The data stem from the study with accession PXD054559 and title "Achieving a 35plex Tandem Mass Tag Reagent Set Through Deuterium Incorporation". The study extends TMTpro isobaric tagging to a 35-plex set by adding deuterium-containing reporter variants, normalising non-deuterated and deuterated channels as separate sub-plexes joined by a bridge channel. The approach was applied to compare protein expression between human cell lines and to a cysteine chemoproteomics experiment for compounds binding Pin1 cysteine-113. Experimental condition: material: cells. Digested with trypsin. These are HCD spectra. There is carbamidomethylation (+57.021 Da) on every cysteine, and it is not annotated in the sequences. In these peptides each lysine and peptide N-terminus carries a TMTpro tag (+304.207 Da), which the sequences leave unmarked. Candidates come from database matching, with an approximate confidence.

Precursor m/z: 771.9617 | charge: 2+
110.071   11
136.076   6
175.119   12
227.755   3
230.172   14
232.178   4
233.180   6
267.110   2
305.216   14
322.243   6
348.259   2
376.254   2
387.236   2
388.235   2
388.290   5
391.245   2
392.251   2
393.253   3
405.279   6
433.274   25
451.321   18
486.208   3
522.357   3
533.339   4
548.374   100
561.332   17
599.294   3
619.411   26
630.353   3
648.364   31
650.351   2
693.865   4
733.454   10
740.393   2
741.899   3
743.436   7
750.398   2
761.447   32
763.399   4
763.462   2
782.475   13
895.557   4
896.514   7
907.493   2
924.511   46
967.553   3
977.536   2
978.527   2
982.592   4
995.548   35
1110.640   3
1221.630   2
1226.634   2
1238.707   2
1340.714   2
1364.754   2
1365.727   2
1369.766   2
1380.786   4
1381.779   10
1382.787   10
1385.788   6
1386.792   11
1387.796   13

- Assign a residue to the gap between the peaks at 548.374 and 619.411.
  The separation is 71.037, consistent with alanine (A) at residue mass 71.037.

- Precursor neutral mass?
  The value is 1541.909 Da, the product of (m/z − 1.00728) and 2.

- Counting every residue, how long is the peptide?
  Residues: 8.

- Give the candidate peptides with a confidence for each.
  QQSLYAPK
Match confidence: very high

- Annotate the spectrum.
  136.076,immonium Y
305.216,cleaved tag
405.279,a1
433.274,b1
451.321,y1
533.339,a2
548.374,y2
561.332,b2
619.411,y3
630.353,b3-H2O
648.364,b3
733.454,a4
743.436,b4-H2O
761.447,b4
782.475,y4
895.557,y5
896.514,a5
907.493,b5-NH3
924.511,b5
967.553,a6
977.536,b6-H2O
978.527,b6-NH3
982.592,y6
995.548,b6
1110.640,y7

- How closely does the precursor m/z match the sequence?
  Calculated m/z: 771.9604; error: +1.7 ppm.

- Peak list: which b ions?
  b1, b2, b3, b4, b5 and b6.

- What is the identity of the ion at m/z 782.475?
  Peak at m/z 782.475, assigned y4: the last 4 residues (YAPK), charge 1+.